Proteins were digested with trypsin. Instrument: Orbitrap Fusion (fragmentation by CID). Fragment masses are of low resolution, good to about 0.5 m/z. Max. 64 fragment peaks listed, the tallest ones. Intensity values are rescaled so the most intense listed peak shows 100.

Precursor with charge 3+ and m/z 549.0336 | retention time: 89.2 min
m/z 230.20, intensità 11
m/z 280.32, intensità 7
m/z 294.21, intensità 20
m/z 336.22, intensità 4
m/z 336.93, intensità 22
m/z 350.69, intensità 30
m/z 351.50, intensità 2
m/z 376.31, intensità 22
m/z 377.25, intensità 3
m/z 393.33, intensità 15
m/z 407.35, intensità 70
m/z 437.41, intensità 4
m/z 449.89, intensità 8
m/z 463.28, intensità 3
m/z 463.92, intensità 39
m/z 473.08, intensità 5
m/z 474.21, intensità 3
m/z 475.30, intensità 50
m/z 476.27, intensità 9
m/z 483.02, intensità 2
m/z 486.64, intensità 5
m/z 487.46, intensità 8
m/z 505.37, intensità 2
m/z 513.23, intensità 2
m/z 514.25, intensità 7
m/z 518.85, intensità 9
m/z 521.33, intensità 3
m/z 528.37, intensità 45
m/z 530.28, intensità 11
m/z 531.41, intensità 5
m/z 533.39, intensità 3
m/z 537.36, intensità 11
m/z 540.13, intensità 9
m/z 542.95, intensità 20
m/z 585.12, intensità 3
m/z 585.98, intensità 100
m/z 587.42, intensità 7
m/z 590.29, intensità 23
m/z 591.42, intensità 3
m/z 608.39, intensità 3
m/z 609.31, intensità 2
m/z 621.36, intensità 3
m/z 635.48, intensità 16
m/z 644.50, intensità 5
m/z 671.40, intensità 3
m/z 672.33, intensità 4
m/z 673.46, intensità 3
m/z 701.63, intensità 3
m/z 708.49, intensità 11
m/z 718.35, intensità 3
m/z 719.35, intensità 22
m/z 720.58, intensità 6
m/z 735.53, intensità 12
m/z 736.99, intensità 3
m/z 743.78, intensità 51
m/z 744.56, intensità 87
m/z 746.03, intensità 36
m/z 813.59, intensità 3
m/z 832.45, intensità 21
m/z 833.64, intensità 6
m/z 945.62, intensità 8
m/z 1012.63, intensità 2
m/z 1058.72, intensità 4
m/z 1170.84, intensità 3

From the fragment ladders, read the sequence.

The precursor is at m/z 549.0336, its charge is 3+, and its neutral mass is 1644.079 Da.

y series | from C-terminus | start H2O + H+ (19.018):
y1 376.31: +357.29 = K(+229.16)
y2 475.30: +98.99 = V
y3 590.29: +114.99 = D
y4 719.35: +129.06 = E
y5 832.45: +113.10 = L/I
y6 945.62: +113.17 = L/I
y7 1058.72: +113.10 = L/I
The gap from the last y ion to the whole peptide (MH+) is 586.37, which corresponds to K(+229.16) with the terminal +229.16

b series, N-terminal end first, starting from the mass of a proton (1.007):
b1 587.42: +586.41 = K(+229.16) with the terminal +229.16
b3 813.59: +226.17 = a gap that fits E + P, or L/I + L/I (order open)
b 1170.84: +357.25 = a mass that would fit K(+229.16)
What is left from the last b ion to MH+ less water: 456.24 = a gap that fits K(+229.16) + V (order open)

[TMT6plex]-K[TMT6plex]ILLEDVK[TMT6plex] is the matched peptide, and its calculated mass is 1644.079 Da. The steps do not tell L from I, so the letters chosen there are not shown by the ladders.

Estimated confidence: confident
Fragment matches: 294.21: b1 2+; 350.69: b2 2+; 376.31: y1; 377.25: y1 13C; 407.35: b3 2+; 463.92: b4 2+; 475.30: y2; 476.27: y2 13C; 528.37: b5 2+; 530.28: y7 2+; 542.95: parent-H2O 3+; 585.98: b6 2+; 587.42: b1; 590.29: y3; 591.42: y3 13C; 635.48: b7 2+; 719.35: y4; 813.59: b3; 832.45: y5; 833.64: y5 13C; 945.62: y6; 1058.72: y7; 1170.84: b6